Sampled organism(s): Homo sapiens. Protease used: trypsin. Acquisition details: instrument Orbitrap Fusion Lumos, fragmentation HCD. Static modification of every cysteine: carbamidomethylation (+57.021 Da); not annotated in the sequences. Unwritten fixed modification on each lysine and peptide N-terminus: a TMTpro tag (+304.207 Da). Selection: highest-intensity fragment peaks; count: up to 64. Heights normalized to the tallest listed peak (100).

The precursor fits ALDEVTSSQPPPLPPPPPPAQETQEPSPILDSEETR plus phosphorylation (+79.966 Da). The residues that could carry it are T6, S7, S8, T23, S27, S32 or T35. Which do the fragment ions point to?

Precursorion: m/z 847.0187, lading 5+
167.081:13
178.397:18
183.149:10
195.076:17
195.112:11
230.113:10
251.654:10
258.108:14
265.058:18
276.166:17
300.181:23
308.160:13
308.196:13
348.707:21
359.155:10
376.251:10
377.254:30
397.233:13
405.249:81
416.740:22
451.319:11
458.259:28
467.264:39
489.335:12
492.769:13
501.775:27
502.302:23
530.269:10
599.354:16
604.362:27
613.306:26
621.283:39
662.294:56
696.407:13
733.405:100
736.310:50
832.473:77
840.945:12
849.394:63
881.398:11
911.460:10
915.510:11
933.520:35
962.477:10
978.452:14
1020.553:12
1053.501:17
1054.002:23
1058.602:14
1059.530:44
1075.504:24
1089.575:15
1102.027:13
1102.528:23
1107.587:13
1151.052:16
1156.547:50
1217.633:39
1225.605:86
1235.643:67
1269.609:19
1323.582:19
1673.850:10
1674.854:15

When tested against y11++ at 662.294 and y11 at 1323.582, the placement at S27 holds and the placement at T23 does not. Take y6 at 736.310, y7 at 849.394 and y9 at 1059.530: this evidence fits S27 and not S32. Modification at S27 explains y6 at 736.310, y7 at 849.394 and y9 at 1059.530; modification at T35 does not. The residue carrying it is S27: ALDEVTSSQPPPLPPPPPPAQETQEPS[Phospho]PILDSEETR.

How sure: very high, 99%
Peak annotations: internal PP (195.112), internal TQ (230.113), internal QE (258.108), internal PS[Phospho] (265.058), y2 (276.166), internal PPL (308.196), internal QET (359.155), b1 (376.251), internal PPPL (405.249), b2 (489.335), internal PPPLP (502.302), y9++ (530.269), internal PPPLPP (599.354), b3 (604.362), y11-H3PO4++ (613.306), y5 (621.283), y11++ (662.294), b4 (733.405), y6 (736.310), b5 (832.473), y7 (849.394), b6-H2O (915.510), b6 (933.520), y8 (962.477), b7 (1020.553), y19-H3PO4++ (1053.501), y19-H3PO4++ isotope (1054.002), y9 (1059.530), b8-H2O (1089.575), y20-H3PO4++ (1102.027), y20-H3PO4++ isotope (1102.528), b8 (1107.587), b9-H2O (1217.633), y11-H3PO4 (1225.605), b9 (1235.643), y11 (1323.582)